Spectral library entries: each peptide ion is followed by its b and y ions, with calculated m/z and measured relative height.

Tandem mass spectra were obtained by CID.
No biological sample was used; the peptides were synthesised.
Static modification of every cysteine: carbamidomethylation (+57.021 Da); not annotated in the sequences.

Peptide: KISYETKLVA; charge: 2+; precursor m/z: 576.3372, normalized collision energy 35
'531.350': 100 (y5),
'910.488': 33 (y8),
'963.551': 19 (b8),
'329.218': 16 (b3),
'850.467': 16 (b7),
'482.279': 15 (b8++),
'621.324': 12 (b5),
'1023.572': 12 (y9),
'722.372': 11 (b6),
'311.166': 9 (b5++),
'330.700': 8 (y6++),
'823.456': 8 (y7),
'455.748': 7 (y8++),
'492.282': 7 (b4),
'189.123': 5 (y2),
'242.186': 5 (b2),
'512.290': 5 (y9++),
'430.302': 4 (y4),
'660.393': 4 (y6),
'302.207': 3 (y3),
'425.737': 2 (b7++),
'412.232': 1 (y7++)

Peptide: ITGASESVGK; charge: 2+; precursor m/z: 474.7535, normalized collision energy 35
'734.368': 100 (y8),
'215.139': 31 (b2),
'835.416': 17 (y9),
'606.309': 16 (y6),
'418.211': 9 (y9++),
'343.198': 5 (b4),
'519.277': 4 (y5),
'677.346': 4 (y7),
'204.134': 3 (y2),
'390.235': 3 (y4),
'303.203': 2 (y3),
'430.230': 2 (b5),
'646.304': 2 (b7),
'745.373': 2 (b8),
'802.394': 2 (b9),
'147.113': 1 (y1),
'272.160': 1 (b3),
'559.272': 1 (b6)

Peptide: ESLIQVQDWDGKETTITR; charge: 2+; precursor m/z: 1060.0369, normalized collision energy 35
'905.505': 100 (y8),
'1206.611': 68 (y10),
'1449.697': 58 (y12),
'1321.638': 48 (y11),
'1548.765': 42 (y13),
'1020.532': 34 (y9),
'838.916': 30 (y14++),
'895.458': 28 (y15++),
'720.389': 26 (y6),
'952.000': 22 (y16++),
'995.516': 22 (y17++),
'1676.824': 18 (y14),
'774.886': 16 (y13++),
'591.346': 14 (y5),
'913.463': 12 (b8),
'1214.569': 12 (b10),
'670.377': 8 (b6),
'848.484': 8 (y7),
'1528.728': 8 (b13),
'490.298': 6 (y4),
'571.309': 6 (b5),
'1399.685': 6 (b12),
'330.166': 4 (b3),
'443.250': 4 (b4),
'725.352': 4 (y12++),
'798.436': 4 (b7),
'1099.542': 4 (b9),
'389.251': 2 (y3),
'1629.776': 2 (b14),
'1944.955': 2 (b17)

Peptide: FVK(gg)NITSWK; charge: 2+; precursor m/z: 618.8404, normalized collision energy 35
'495.772': 100 (y7++),
'748.399': 92 (y6),
'990.537': 91 (y7),
'521.272': 55 (y4),
'489.282': 47 (b3),
'420.224': 41 (y3),
'545.788': 34 (b8++),
'716.409': 21 (b5),
'817.457': 20 (b6),
'634.356': 18 (y5),
'333.192': 16 (y2),
'1090.568': 16 (b8),
'247.144': 13 (b2),
'904.489': 9 (b7),
'603.325': 5 (b4),
'452.748': 3 (b7++),
'1089.605': 2 (y8),
'261.140': 1 (y4++),
'374.703': 1 (y6++)

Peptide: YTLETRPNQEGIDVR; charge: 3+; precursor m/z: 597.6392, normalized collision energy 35
'764.394': 100 (b6),
'707.358': 29 (y12++),
'274.187': 20 (y2),
'642.836': 17 (y11++),
'759.365': 11 (b13++),
'265.118': 9 (b2),
'814.424': 8 (y14++),
'514.262': 5 (y9++),
'559.320': 5 (y5),
'507.245': 3 (b4),
'552.278': 2 (b9++),
'616.799': 2 (b10++),
'688.362': 2 (y6),
'701.852': 2 (b12++),
'645.310': 1 (b11++)

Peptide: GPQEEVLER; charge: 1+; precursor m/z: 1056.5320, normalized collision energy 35
'645.357': 100 (y5),
'516.314': 88 (y4),
'774.399': 63 (y6),
'902.458': 50 (y7),
'753.378': 32 (b7),
'882.420': 32 (b8),
'640.294': 29 (b6),
'541.225': 17 (b5),
'999.511': 16 (y8),
'412.183': 12 (b4),
'417.246': 5 (y3)

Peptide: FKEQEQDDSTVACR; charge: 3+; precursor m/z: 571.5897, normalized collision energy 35
'406.187': 100 (y3),
'554.233': 63 (b9++),
'505.255': 55 (y4),
'654.778': 42 (y11++),
'510.717': 29 (b8++),
'606.303': 23 (y5),
'693.335': 13 (y6),
'335.150': 11 (y2),
'533.272': 10 (b4),
'604.757': 10 (b10++),
'276.171': 9 (b2),
'453.204': 8 (b7++),
'662.314': 7 (b5),
'689.810': 7 (b12++),
'719.299': 6 (y12++),
'253.131': 5 (y4++),
'395.690': 5 (b6++),
'526.227': 5 (y9++),
'590.749': 5 (y10++),
'790.373': 5 (b6),
'905.400': 5 (b7),
'1020.427': 5 (b8),
'303.655': 4 (y5++),
'808.362': 4 (y7),
'923.389': 4 (y8),
'405.213': 3 (b3),
'1107.459': 3 (b9),
'347.171': 2 (y6++),
'462.198': 2 (y8++),
'769.825': 2 (b13++),
'783.347': 2 (y13++),
'1208.507': 2 (b10),
'175.119': 1 (y1),
'203.597': 1 (y3++),
'1180.490': 1 (y10)

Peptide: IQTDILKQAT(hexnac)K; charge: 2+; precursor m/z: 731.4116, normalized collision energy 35
'1011.583': 100 (b9),
'242.150': 98 (b2),
'684.393': 90 (b6),
'571.309': 68 (b5),
'458.225': 65 (b4),
'1220.673': 65 (y9),
'812.488': 48 (b7),
'650.336': 47 (y4),
'891.515': 47 (y6),
'940.546': 46 (b8),
'610.840': 42 (y9++),
'778.430': 38 (y5),
'1004.599': 38 (y7),
'343.198': 37 (b3),
'674.870': 31 (y10++),
'1119.626': 15 (y8),
'451.240': 14 (y2),
'1315.710': 12 (b10),
'522.277': 10 (y3),
'470.777': 6 (b8++),
'502.803': 4 (y7++),
'506.295': 2 (b9++),
'560.316': 2 (y8++),
'658.359': 1 (b10++)

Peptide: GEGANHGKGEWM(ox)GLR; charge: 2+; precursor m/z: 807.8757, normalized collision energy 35
'714.844': 100 (y13++),
'1049.520': 56 (y9),
'864.403': 52 (y7),
'751.348': 42 (b8),
'566.232': 37 (b6),
'678.339': 29 (y5),
'937.412': 24 (b10),
'635.767': 19 (b12++),
'593.793': 18 (y10++),
'525.263': 17 (y9++),
'992.498': 17 (y8),
'1186.579': 16 (y10),
'623.253': 14 (b7),
'562.249': 9 (b11++),
'779.365': 9 (y14++),
'650.814': 8 (y11++),
'1123.492': 8 (b11),
'1440.632': 7 (b14),
'345.224': 6 (y3),
'720.820': 6 (b14++),
'686.333': 5 (y12++),
'492.260': 4 (y4),
'432.705': 3 (y7++),
'664.278': 3 (b13++),
'1270.527': 3 (b12),
'1300.621': 3 (y11),
'315.130': 2 (b4),
'429.173': 2 (b5),
'288.203': 1 (y2),
'376.178': 1 (b8++),
'469.210': 1 (b10++),
'496.753': 1 (y8++)

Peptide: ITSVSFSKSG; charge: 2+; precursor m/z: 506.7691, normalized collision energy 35
'798.399': 100 (y8),
'612.299': 72 (y6),
'488.271': 64 (b5),
'469.253': 30 (b9++),
'850.467': 30 (b8),
'215.139': 27 (b2),
'525.267': 23 (y5),
'378.198': 15 (y4),
'450.227': 15 (y9++),
'711.367': 15 (y7),
'899.447': 13 (y9),
'401.239': 9 (b4),
'163.071': 8 (y2),
'425.737': 8 (b8++),
'635.340': 8 (b6),
'291.166': 7 (y3),
'722.372': 4 (b7),
'356.187': 3 (y7++),
'399.703': 3 (y8++),
'302.171': 1 (b3)

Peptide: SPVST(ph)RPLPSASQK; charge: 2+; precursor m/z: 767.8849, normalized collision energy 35
'617.325': 100 (y6),
'675.842': 41 (y12++),
'918.444': 25 (b8),
'827.462': 21 (y8),
'983.563': 18 (y9),
'626.308': 15 (y11++),
'724.369': 14 (y13++),
'694.832': 13 (b13++),
'708.308': 12 (b6),
'284.160': 6 (b3),
'362.203': 6 (y3),
'582.792': 5 (y10++),
'552.207': 4 (b5),
'587.287': 4 (b11++),
'1173.566': 4 (b11),
'371.193': 3 (b4),
'433.241': 3 (y4),
'1251.609': 3 (y11),
'1388.657': 3 (b13),
'275.171': 2 (y2),
'492.285': 2 (y9++),
'520.273': 2 (y5),
'630.803': 2 (b12++),
'730.409': 2 (y7),
'1102.529': 2 (b10),
'1164.577': 2 (y10),
'403.184': 1 (b7++),
'414.235': 1 (y8++),
'459.726': 1 (b8++),
'508.252': 1 (b9++),
'1015.497': 1 (b9),
'1260.598': 1 (b12)

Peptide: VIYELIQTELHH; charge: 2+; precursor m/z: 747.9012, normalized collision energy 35
'877.453': 100 (y7),
'641.825': 71 (y10++),
'636.310': 63 (y5),
'618.350': 56 (b5),
'764.369': 50 (y6),
'990.537': 49 (y8),
'406.220': 37 (y3),
'1282.643': 32 (y10),
'505.266': 30 (b4),
'731.434': 28 (b6),
'293.136': 23 (y2),
'535.262': 22 (y4),
'1119.579': 22 (y9),
'859.492': 20 (b7),
'1339.726': 17 (b11),
'698.367': 14 (y11++),
'960.540': 9 (b8),
'495.772': 8 (y8++),
'376.223': 7 (b3),
'560.293': 7 (y9++),
'1089.583': 5 (b9),
'1202.667': 4 (b10),
'213.160': 2 (b2),
'439.230': 2 (y7++),
'670.366': 2 (b11++)

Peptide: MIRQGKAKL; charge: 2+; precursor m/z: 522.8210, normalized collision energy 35
'457.274': 100 (b8++),
'714.408': 20 (b6),
'785.445': 16 (b7),
'260.197': 6 (y2),
'393.226': 5 (b7++),
'401.233': 5 (b3),
'331.234': 4 (y3),
'529.292': 2 (b4),
'357.708': 1 (b6++)

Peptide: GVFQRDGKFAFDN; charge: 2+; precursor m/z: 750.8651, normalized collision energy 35
'684.838': 100 (b12++),
'888.469': 21 (b8),
'703.352': 20 (b6),
'627.325': 19 (b11++),
'1106.574': 16 (b10),
'613.262': 13 (y5),
'1035.537': 13 (b9),
'553.791': 11 (b10++),
'518.272': 10 (b9++),
'588.325': 8 (b5),
'798.378': 8 (y7),
'760.374': 5 (b7),
'395.156': 4 (y3),
'1069.506': 3 (y9),
'466.193': 2 (y4),
'913.405': 2 (y8),
'248.088': 1 (y2),
'432.224': 1 (b4),
'535.257': 1 (y9++),
'672.820': 1 (y11++),
'1253.643': 1 (b11),
'1368.670': 1 (b12)